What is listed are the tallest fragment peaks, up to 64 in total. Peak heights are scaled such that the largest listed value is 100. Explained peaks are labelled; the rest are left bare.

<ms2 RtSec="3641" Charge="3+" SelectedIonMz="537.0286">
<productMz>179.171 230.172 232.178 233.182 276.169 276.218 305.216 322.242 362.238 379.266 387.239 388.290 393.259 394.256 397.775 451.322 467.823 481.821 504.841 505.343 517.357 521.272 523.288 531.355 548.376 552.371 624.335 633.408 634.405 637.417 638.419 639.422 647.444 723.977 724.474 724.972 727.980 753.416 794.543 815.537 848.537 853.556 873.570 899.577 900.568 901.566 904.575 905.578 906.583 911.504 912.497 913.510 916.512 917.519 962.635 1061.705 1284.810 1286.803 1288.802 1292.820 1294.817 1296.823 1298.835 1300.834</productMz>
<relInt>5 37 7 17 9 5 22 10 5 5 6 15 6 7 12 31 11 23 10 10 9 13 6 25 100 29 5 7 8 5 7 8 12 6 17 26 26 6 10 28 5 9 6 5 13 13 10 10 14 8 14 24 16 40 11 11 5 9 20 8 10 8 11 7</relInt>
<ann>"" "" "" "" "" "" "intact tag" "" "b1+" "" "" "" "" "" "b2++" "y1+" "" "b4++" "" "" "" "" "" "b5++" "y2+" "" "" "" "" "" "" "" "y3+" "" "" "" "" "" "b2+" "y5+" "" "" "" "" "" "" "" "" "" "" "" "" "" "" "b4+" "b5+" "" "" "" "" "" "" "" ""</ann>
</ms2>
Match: (tmtpro)-GK(tmtpro)PAVPK(tmtpro) (high, 95%)
Modifications: a TMTpro tag on the N-terminus, a TMTpro tag on K2 and a TMTpro tag on K7; Formula: C56[13C]21H132N12[15N]6O17; Theoretical neutral mass: 1608.0544 Da; Matched intensity: 33%; Protein match: Striatin-interacting proteins 2 (Strip2, Q8C9H6); Taxon: Mus musculus

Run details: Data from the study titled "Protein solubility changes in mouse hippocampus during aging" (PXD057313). Sample source (organism): Mus musculus. Experimental condition: run type: fraction series; material: hippocampus; fraction: 20. Peptides were produced with trypsin as the protease. These are HCD spectra acquired on Orbitrap Exploris 480.